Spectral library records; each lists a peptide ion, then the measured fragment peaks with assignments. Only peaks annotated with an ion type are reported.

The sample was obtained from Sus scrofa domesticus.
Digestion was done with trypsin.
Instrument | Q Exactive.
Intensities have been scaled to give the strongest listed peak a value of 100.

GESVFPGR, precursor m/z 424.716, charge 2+
102.055 / 35.86 Imm-E
120.081 / 62.55 Imm-F
158.092 / 22.56 y1-NH3
159.077 / 47.00 a2
159.113 / 36.96 int(SV-CO)
169.097 / 10.63 int(SV-H2O)
175.119 / 60.50 y1
187.071 / 42.97 b2
187.107 / 18.51 int(SV)
256.092 / 24.85 b3-H2O
274.102 / 11.06 b3
312.165 / 28.37 y3-NH3
329.192 / 70.41 y3
476.261 / 100.00 y4
575.326 / 22.30 y5
662.361 / 66.21 y6
Reliability: high

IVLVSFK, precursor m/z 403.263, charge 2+
120.081 / 53.42 Imm-F
129.102 / 56.37 y1-H2O
130.087 / 23.92 y1-NH3
147.113 / 33.34 y1
185.165 / 100.00 a2
213.160 / 48.78 b2
276.169 / 6.51 y2-H2O
282.181 / 8.63 int(LVS-H2O)
294.181 / 28.87 y2
300.192 / 9.61 int(LVS)
381.213 / 53.42 y3
480.281 / 19.37 y4
593.366 / 47.75 y5
692.437 / 18.91 y6
Reliability: high

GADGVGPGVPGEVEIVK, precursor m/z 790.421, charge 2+
101.071 / 8.58 a2
129.066 / 14.47 b2
129.102 / 25.32 y1-H2O
147.113 / 12.63 y1
212.103 / 13.21 int(GPG)
244.093 / 13.20 b3
284.124 / 11.21 int(PGE)
301.114 / 28.47 b4
311.170 / 9.85 int(GVGP)
372.187 / 21.33 a5
383.190 / 15.44 int(VPGE)
400.181 / 7.04 b5
488.307 / 7.35 y4
512.235 / 28.98 int(PGEVE)
625.317 / 21.18 int(PGEVEI)
692.333 / 9.67 b9-H2O
870.492 / 100.00 y8
1123.638 / 19.67 y11
1180.661 / 30.25 y12
Reliability: high